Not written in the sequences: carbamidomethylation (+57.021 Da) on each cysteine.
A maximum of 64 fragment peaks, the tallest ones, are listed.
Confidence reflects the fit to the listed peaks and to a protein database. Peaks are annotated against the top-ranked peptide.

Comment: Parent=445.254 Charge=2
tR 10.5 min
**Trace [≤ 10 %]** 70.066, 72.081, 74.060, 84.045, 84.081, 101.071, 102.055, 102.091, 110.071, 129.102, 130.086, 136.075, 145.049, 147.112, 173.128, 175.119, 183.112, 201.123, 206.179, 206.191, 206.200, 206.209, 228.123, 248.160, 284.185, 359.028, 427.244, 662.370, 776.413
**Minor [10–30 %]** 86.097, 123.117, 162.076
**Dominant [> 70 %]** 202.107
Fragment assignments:
m/z 147.112: y1 +K
m/z 248.160: y2 +T
m/z 662.370: y6
m/z 776.413: y7 +N
m/z 129.102: y1-18
m/z 130.086: y1-17
m/z 74.060: Imm-T
m/z 84.045: Imm-E-18
m/z 84.081: Imm-K-17
m/z 86.097: Imm-L/I
m/z 102.055: Imm-E
Leading candidate: INATLETK
P(correct): 90%
Chemical formula: C38H68N10O14
Calculated monoisotopic mass: 888.4916 Da
Matched intensity: 19%
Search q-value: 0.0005
Measured neutral mass: 888.493 Da

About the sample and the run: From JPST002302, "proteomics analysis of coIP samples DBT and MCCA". Species of origin: Mus musculus. The sample: treatment: IgG control pull-down. Digestion: trypsin. For these measurements the instrument was Q Exactive and fragmentation was done by HCD.